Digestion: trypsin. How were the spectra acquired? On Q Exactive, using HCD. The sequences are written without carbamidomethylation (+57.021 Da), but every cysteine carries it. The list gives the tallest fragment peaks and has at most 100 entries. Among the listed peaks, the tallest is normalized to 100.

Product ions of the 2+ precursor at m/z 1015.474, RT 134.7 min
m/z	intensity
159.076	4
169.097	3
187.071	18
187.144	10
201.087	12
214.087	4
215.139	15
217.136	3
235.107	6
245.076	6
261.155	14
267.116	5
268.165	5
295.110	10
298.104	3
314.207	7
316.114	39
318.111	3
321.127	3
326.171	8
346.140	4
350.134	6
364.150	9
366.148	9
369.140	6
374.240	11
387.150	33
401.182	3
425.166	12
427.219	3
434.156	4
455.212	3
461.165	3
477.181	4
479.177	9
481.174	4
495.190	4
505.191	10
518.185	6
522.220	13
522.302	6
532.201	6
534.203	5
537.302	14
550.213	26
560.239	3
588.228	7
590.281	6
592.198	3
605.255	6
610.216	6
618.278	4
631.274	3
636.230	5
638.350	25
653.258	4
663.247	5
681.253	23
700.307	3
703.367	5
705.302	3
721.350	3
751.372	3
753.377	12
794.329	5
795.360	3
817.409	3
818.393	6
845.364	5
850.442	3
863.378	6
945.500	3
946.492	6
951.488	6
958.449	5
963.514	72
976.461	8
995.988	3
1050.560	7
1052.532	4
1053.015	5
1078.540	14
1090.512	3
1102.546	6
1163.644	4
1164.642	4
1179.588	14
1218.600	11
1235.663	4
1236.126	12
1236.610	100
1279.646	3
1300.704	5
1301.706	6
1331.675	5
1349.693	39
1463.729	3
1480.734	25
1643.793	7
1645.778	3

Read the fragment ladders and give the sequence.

Neutral precursor mass: 2028.933 Da, from m/z 1015.474 at charge 2+.

With water plus a proton (19.018) as the starting point, the y ladder from the C-terminus reads:
y2 261.155: +242.137 = a gap, perhaps E + L/I, or K + N
y3 374.240: +113.085 = L/I
y4 537.302: +163.062 = Y
y5 638.350: +101.048 = T
y6 753.377: +115.027 = D
y8 963.514: +210.137 = a gap, perhaps L/I + P
y9 1078.540: +115.026 = D
y10 1179.588: +101.048 = T
y11 1236.610: +57.022 = G
y12 1349.693: +113.083 = L/I
y13 1480.734: +131.041 = M
y14 1643.793: +163.059 = Y
Delta mass, final y ion to intact peptide (MH+): 386.15 = an unresolved gap

b-ion ladder, read starting at the N-terminus, from a single proton (1.007):
b 187.071: +186.064 = a gap, perhaps W, or A + D, or E + G
b 316.114: +129.043 = E
b 387.150: +71.036 = A
b 550.213: +163.063 = Y
b 681.253: +131.040 = M

These steps get as far as <186.064>EAYMLGTD<210.137>DTYL<242.137>, leaving the gaps open. Any L could be I.

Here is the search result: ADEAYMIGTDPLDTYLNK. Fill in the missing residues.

186.064 Da is AD, whose residues add up to 186.064.
210.137 Da is PL, whose residues add up to 210.137.
242.137 Da is NK, whose residues add up to 242.138.
Total: 2028.935 Da calculated, 2028.933 Da from the precursor.

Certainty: 99%
Fragment annotation: y2 (261.155); y3 (374.240); y4 (537.302); y5 (638.350); y6 (753.377); y8 (963.514); y9 (1078.540); y10 (1179.588); y11 (1236.610); y12 (1349.693); y13 (1480.734); y14 (1643.793); b2 (187.071); b3 (316.114); b4 (387.150); b5 (550.213); b6 (681.253); y8-H2O (945.500); y8-NH3 (946.492); y11-H2O (1218.600); y12-H2O (1331.675); b3-H2O (298.104); b4-H2O (369.140); b5-H2O (532.201); b6-H2O (663.247); a2 (159.076); a5 (522.220); a6 (653.258); int EA (201.087); int AY (235.107); int DE (245.076); int YM-CO (267.116); int YM (295.110); int DPL (326.171); int EAY-H2O (346.140); int EAY (364.150); int AYM (366.148); int TDPL (427.219); int DEAY (479.177); int EAYM (495.190); int PLDTY (590.281); int PLDTYL (703.367)